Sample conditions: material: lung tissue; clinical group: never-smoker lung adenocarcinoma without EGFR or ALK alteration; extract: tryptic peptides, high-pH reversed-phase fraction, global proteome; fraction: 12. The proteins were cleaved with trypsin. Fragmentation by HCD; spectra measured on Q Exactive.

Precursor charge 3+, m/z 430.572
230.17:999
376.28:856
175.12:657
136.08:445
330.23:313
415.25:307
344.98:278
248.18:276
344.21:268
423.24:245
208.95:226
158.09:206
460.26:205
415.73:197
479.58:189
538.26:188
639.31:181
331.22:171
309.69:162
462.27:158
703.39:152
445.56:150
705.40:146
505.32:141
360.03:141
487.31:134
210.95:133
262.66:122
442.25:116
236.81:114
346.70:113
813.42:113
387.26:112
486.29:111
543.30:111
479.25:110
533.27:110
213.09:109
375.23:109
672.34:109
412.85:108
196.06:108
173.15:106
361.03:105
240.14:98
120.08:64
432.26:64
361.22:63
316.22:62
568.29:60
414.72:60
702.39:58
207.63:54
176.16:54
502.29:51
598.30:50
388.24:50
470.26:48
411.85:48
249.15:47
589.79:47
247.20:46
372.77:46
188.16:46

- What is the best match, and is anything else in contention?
  1. [TMT6plex]-TEPDRSSLR (prob. 99%)

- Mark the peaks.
  158.09 y1-NH3 | 175.12 y1 | 230.17 whole tag | 309.69 y5 2+ | 331.22 b1 | 375.23 y3 | 414.72 b5 2+ | 415.73 y7 2+ | 432.26 a2 | 442.25 b2-H2O | 460.26 b2 | 462.27 y4 | 672.34 b4 | 813.42 y7-NH3

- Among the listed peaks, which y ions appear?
  y1, y3, y4, y5 and y7.

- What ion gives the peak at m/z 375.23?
  m/z: 375.23 | Ion: y3 | Description: the last 3 residues (SLR), charge 1+

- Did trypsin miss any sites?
  1 in total, after R5.

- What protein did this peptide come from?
  Inositol-trisphosphate 3-kinase C (ITPKC, Q96DU7), residues 113 to 121.